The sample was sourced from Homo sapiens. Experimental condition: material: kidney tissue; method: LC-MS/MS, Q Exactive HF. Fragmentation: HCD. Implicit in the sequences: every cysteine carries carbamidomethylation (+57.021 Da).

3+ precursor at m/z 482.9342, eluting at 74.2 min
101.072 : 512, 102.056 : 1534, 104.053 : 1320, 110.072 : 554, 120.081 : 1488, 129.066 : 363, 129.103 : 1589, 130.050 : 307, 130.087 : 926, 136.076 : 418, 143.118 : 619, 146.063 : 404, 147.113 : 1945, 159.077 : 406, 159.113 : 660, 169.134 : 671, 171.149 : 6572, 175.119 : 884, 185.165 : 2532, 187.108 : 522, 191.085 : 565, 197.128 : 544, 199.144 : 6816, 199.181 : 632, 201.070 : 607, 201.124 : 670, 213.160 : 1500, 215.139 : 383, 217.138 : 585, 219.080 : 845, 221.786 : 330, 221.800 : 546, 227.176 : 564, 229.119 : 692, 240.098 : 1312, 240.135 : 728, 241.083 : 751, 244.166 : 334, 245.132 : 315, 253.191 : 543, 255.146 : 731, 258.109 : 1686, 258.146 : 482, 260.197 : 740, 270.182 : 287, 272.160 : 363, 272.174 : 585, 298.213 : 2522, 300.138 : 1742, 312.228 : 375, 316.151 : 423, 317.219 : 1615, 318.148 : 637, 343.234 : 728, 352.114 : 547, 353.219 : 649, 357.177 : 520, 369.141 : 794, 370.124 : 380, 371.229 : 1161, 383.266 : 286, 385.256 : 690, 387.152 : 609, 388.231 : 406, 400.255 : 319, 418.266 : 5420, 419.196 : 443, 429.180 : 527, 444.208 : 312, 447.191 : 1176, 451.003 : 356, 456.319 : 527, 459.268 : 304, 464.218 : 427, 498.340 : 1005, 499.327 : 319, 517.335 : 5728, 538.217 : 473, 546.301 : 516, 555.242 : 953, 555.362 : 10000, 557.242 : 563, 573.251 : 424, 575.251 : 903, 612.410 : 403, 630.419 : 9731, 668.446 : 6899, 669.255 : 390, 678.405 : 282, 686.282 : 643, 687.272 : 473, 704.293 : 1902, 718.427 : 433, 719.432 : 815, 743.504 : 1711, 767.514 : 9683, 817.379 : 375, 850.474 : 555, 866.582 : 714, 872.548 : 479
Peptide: MSVEQEILVTGIK
Assignment confidence: confident, 99%
Chemical formula: C63H111N15O21S; Calculated monoisotopic mass: 1445.7800 Da; Backbone bonds with an ion: 11 of 12; From protein: ATP synthase F(1) complex subunit beta, mitochondrial (ATP5F1B, P06576); Residues: 176-188; Protein's organism: Homo sapiens
Fragment matches: 101.07 = Imm-Q; 102.06 = Imm-E; 104.05 = Imm-M; 129.10 = y1-18; 130.09 = y1-17; 147.11 = y1; 159.11 = y3^2; 191.09 = a2; 201.07 = b2-18; 201.12 = y4-17^2; 219.08 = b2; 240.14 = int. VTG-18; 258.15 = int. VTG; 260.20 = y2; 272.16 = int. TGI; 300.14 = b3-18; 316.15 = int. SVE; 317.22 = y3; 318.15 = b3; 357.18 = int. VEQ; 369.14 = int. EQE-18; 371.23 = int. LVTG; 387.15 = int. EQE; 400.26 = y4-18; 418.27 = y4; 419.20 = a4; 429.18 = b4-18; 444.21 = int. SVEQ; 447.19 = b4; 499.33 = y5-18; 517.34 = y5; 557.24 = b5-18; 575.25 = b5; 612.41 = y6-18; 630.42 = y6; 686.28 = b6-18; 687.27 = b6-17; 704.29 = b6; 743.50 = y7; 817.38 = b7; 872.55 = y8